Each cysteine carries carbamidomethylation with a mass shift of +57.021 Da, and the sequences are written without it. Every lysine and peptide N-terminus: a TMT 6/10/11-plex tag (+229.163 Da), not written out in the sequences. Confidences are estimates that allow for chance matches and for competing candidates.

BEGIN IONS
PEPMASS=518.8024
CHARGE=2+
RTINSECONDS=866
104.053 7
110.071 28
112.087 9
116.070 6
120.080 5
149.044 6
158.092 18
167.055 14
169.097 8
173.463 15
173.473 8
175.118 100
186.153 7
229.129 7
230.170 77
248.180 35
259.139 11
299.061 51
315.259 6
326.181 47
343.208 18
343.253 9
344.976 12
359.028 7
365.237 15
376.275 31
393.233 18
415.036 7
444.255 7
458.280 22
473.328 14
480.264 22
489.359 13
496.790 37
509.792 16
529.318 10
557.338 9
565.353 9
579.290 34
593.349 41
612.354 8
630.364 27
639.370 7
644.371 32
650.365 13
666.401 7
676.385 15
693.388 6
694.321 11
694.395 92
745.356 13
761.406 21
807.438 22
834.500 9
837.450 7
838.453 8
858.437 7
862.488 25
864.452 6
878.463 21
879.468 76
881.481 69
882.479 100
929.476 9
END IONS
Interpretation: YSLTPAR - confident
Modified residues: only the fixed ones | Monoisotopic mass: 1035.5916 Da | Error: -1.3 ppm | Matched intensity: 41% | Bond coverage: 5 of 6 | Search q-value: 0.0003 | Species: Chaetomium thermophilum | Residues whose order the peaks leave open: P5-A6
Fragment matches: 175.118: y1, 343.208: y3, 444.255: y4, 557.338: y5, 644.371: y6, 393.233: b1, 480.264: b2, 593.349: b3, 694.395: b4, 862.488: b6, 158.092: y1-NH3, 229.129: y2-NH3, 326.181: y3-NH3, 676.385: b4-H2O, 365.237: a1, 565.353: a3, 666.401: a4, 509.792: precursor-H2O^2, 112.087: R-NH3 immonium, 230.170: tag ion

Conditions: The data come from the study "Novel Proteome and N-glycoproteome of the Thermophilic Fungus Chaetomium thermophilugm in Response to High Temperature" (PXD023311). Sample organism: Thermochaetoides thermophila. The digestion used trypsin. The mass spectrometer used was Q Exactive Plus, with HCD as the fragmentation method.